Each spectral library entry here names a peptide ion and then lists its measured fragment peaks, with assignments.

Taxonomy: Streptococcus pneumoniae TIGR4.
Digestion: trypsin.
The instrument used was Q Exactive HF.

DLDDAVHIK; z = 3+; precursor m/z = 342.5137
72.081	10	V immonium
84.081	15	K-NH3 immonium
86.097	47	L/I immonium
88.040	30	a1
110.072	36	H immonium
113.109	5	?
115.306	5	?
129.102	11	y1-H2O
130.086	9	y1-NH3
141.103	14	?
143.118	6	?
147.113	17	y1
156.101	6	?
159.076	12	?
183.113	10	?
184.096	8	?
185.056	34	?
201.123	100	a2
203.065	14	int(DD-CO)
221.300	5	?
223.156	12	int(HI-CO)
231.061	19	int(DD)
237.134	13	int(VH)
251.149	20	int(HI)
260.195	14	y2
290.162	6	?
302.095	7	int(DDA)
308.171	23	int(AVH)
324.985	9	?
344.978	11	?
350.218	8	int(VHI)
360.027	6	?
397.258	25	y3
398.270	6	?
421.249	5	?
423.198	7	int(DAVH)
496.320	12	y4
567.359	15	y5
740.508	5	?
Conf.: confident, 98%

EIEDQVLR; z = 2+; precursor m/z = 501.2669
70.066	4	?
72.951	3	?
84.056	28	?
86.097	35	L/I immonium
101.072	5	Q immonium
102.055	30	a1
119.050	4	?
129.074	32	?
147.112	4	?
158.092	4	y1-NH3
175.119	44	y1
183.112	4	?
197.129	100	?
198.130	6	?
199.071	7	?
215.139	80	a2
224.004	10	?
225.124	19	b2-H2O
227.066	13	?
243.131	7	b2
244.090	10	?
245.073	8	?
271.177	7	y2-NH3
288.204	37	y2
313.884	4	?
347.102	4	?
355.124	13	int(EDQ-H2O)
373.135	5	int(EDQ)
387.273	26	y3
389.851	5	?
409.169	4	?
483.721	6	?
498.302	14	y4-NH3
515.334	36	y4
630.364	29	y5
631.355	8	?
741.386	7	y6-H2O
759.400	29	y6
941.896	4	?
965.713	4	?
Conf.: confident, 99%

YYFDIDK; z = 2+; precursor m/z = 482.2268
70.065	2	?
72.081	1	?
84.081	4	K-NH3 immonium
86.097	10	L/I immonium
91.055	3	?
119.049	4	?
120.081	6	F immonium
129.102	7	y1-H2O
130.082	6	?
136.076	100	Y immonium
147.103	10	?
159.076	2	?
201.124	2	int(DI-CO)
220.626	2	?
226.119	3	?
229.117	2	int(DI)
244.130	3	y2-H2O
245.114	1	y2-NH3
254.116	1	?
262.140	18	y2
263.097	6	?
275.213	1	?
283.143	4	?
299.139	25	a2
311.143	2	?
327.135	2	b2
344.141	2	?
375.225	9	y3
376.221	1	?
426.167	7	int(YFD)
490.243	5	?
491.226	2	?
637.321	7	y5
800.386	2	y6
Conf.: confident, 99%